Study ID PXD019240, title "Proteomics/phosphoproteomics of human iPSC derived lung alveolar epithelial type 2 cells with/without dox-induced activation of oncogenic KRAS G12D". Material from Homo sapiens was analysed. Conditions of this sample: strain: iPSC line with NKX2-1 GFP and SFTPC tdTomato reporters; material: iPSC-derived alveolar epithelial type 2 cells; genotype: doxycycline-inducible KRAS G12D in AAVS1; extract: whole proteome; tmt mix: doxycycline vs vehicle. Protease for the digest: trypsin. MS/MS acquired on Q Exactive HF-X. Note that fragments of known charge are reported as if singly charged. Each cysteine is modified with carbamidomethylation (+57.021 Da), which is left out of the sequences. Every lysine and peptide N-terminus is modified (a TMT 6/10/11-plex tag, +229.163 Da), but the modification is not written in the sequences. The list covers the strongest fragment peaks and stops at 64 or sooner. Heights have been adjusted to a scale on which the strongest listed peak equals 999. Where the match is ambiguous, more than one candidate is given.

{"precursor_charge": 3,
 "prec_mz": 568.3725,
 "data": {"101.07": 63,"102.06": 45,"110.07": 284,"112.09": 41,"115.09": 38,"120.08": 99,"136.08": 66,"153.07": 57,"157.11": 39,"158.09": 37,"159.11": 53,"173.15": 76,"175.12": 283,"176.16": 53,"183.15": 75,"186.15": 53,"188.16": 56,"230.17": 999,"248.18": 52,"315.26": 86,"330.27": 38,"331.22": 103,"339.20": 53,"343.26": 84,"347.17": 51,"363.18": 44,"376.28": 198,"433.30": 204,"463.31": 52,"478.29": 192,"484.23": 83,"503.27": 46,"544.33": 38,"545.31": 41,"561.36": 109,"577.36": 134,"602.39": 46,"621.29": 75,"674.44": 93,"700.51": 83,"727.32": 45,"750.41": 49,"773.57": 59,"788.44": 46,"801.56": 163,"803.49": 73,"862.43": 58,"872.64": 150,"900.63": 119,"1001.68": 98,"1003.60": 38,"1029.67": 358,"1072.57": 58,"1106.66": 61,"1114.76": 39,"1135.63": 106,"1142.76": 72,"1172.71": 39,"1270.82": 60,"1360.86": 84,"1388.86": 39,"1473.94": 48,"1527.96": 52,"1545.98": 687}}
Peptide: IKTVELQGK, probability 0.99
Theoretical neutral mass: 1702.0961 Da
Matched intensity: 48%
Bonds covered: 8 of 8
Source protein: Ras-related protein Rab-10 (RAB10, P61026)
Precursor neutral mass: 1702.096 Da
Order not fixed by the main ion series: none
Labelled peaks: 101.07 imm Q, 102.06 imm E, 230.17 tag ion, 315.26 a1, 343.26 b1, 376.28 y1, 433.30 y2, 544.33 y3-NH3, 561.36 y3, 674.44 y4, 700.51 b2, 773.57 a3, 801.56 b3, 803.49 y5, 872.64 a4, 900.63 b4, 1001.68 a5, 1003.60 y7, 1029.67 b5, 1114.76 a6, 1142.76 b6, 1270.82 b7, 1360.86 y8